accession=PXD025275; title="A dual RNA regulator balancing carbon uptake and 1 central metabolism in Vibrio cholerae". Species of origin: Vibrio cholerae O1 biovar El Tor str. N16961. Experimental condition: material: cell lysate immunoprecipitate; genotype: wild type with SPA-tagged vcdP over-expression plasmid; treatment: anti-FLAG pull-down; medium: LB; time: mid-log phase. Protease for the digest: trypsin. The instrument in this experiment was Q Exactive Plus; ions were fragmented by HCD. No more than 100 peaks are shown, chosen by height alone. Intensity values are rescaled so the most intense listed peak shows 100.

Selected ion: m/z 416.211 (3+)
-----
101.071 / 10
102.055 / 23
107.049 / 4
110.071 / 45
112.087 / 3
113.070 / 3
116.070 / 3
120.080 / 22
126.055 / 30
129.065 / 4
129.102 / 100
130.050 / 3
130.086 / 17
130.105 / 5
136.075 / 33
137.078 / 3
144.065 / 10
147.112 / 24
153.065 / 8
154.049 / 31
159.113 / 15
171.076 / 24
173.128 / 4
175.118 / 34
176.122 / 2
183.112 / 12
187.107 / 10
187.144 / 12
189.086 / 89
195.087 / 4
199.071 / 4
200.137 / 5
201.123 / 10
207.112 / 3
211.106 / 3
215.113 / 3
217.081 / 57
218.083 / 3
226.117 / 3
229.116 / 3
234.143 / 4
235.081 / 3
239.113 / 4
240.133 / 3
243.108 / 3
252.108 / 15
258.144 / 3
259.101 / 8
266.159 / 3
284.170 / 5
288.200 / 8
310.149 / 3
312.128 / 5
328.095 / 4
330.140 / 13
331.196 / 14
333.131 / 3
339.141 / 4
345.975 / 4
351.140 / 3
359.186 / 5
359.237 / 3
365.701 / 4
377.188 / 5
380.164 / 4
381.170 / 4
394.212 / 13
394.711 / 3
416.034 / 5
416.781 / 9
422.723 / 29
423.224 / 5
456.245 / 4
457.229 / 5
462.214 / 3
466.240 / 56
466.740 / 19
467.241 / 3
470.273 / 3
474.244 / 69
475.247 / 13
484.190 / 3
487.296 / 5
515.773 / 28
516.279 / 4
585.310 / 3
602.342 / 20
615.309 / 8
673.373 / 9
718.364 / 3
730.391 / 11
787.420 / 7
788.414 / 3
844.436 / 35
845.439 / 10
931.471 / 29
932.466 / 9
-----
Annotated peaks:
m/z 175.118: y1 +R
m/z 377.188: y2 +W[Oxidation]
m/z 474.244: y3 +P
m/z 602.342: y4 +K
m/z 673.373: y5 +A
m/z 730.391: y6 +G
m/z 365.701: y6++
m/z 787.420: y7 +G
m/z 394.212: y7++
m/z 844.436: y8 +G
m/z 422.723: y8++
m/z 931.471: y9 +S
m/z 466.240: y9++
m/z 515.773: y10++ +V
m/z 217.081: b2 +SE
m/z 229.116: y3-NH3++
m/z 585.310: y4-NH3
m/z 457.229: y9-H2O++
m/z 199.071: b2-H2O
m/z 189.086: a2
m/z 101.071: int GA-CO
m/z 129.065: int GA
m/z 159.113: int VS-CO
m/z 187.107: int VS
m/z 200.137: int AK
m/z 243.108: int GGGA
m/z 259.101: int SGGG
m/z 102.055: imm(E)
m/z 112.087: imm(R-NH3)
m/z 176.122: y1 iso1
m/z 218.083: b2 iso1
m/z 394.711: y7++ iso1
m/z 423.224: y8++ iso1
m/z 466.740: y9++ iso1
m/z 467.241: y9++ iso2
m/z 475.247: y3 iso1
m/z 516.279: y10++ iso1
m/z 845.439: y8 iso1
Peptide candidates:
#1 SEVSGGGAKPW[Oxidation]R: 85%
Modifications: oxidation on W11; Formula: C53H83N17O18; Matched intensity: 53%; Backbone bonds with an ion: 10 of 11; From protein: Large ribosomal subunit protein uL4 (rplD, Q9KNY5); Location: 49-60; Organism: Vibrio cholerae